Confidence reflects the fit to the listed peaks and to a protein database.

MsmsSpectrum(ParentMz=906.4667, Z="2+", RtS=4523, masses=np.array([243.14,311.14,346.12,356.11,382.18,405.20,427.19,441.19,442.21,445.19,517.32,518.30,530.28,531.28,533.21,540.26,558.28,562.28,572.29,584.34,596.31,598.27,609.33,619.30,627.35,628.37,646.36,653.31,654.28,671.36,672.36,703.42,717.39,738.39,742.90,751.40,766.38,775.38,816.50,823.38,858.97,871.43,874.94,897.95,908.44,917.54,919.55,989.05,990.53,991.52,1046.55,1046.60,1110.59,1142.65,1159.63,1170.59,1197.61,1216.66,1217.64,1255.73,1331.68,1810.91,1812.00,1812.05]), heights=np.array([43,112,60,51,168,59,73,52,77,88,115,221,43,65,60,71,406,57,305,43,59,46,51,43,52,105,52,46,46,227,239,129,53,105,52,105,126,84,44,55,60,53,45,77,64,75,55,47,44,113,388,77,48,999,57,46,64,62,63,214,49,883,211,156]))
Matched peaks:
311.14: b2
382.18: b3
518.30: y4
646.36: y5
742.90: y14-NH3++
751.40: y14++
766.38: b7
775.38: y6
823.38: b8
897.95: precursor-NH3++
1046.55: y9
1159.63: y10
1216.66: y11
1331.68: y12
Plausible peptides:
1. FYAVDGIGTIEQITER (prob. 99%)
Mods: none
Monoisotopic mass: 1810.9101 Da
Mass error: +4.8 ppm
Intensity explained: 21%
Bond coverage: 10 of 15
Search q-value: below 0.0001
Organism: Flavobacterium johnsoniae

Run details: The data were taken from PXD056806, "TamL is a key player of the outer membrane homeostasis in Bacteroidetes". The specimen is from Flavobacterium johnsoniae. Experimental condition: medium: CYE medium. Proteolysis was carried out with trypsin. Which instrument? timsTOF Pro.